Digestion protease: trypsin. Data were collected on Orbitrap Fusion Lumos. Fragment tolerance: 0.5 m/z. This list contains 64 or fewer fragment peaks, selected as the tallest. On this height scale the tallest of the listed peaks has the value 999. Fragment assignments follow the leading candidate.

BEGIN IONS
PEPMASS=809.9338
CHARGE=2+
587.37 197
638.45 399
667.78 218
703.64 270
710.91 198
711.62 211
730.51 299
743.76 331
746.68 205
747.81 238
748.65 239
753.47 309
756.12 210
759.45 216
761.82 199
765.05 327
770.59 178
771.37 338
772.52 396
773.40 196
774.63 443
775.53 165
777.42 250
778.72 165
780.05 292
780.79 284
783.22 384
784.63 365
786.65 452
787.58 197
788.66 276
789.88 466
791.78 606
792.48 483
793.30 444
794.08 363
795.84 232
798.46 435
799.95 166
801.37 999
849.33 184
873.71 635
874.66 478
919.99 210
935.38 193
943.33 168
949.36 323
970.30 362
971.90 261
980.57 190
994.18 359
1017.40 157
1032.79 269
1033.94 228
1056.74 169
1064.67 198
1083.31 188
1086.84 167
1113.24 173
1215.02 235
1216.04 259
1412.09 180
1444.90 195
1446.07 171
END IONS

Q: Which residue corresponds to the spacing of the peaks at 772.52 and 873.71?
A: Gap: 101.19 | Match: threonine (T) | Residue mass: 101.05

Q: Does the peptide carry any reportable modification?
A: No modification to report.

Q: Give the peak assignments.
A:
y5	587.37
y7	772.52
y8	873.71
y10	1086.84
y14++	774.63
b14	1444.90
parent-H2O++	801.37
y7 isotope	773.40
b14 isotope	1446.07

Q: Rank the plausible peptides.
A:
* ADFAQNVTANTVLVR	90%